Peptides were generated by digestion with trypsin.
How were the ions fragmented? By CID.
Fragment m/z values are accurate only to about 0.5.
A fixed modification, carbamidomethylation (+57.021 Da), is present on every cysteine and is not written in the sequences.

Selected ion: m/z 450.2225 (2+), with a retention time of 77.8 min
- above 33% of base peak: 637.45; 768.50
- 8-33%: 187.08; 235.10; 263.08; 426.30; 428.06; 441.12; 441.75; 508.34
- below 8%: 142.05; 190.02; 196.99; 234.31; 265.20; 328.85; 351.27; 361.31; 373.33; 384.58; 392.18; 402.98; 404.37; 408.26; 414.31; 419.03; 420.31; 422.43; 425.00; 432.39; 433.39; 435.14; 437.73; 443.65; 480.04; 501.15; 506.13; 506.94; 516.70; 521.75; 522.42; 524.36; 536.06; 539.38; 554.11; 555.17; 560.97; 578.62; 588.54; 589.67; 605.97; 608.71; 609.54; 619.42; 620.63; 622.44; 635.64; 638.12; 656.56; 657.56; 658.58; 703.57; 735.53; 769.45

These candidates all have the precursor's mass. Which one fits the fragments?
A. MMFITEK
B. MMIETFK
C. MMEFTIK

C - MMEFTIK. A count of matched b and y ions gives 4 for A, 6 for B and 8 for C.

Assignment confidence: probable
Ions assigned: 637.45 is y5 | 768.50 is y6 | 441.12 is precursor-H2O(2+) | 235.10 is a2 | 263.08 is b2 | 508.34 is y4 | 392.18 is b3 | 619.42 is y5-H2O | 769.45 is y6 iso1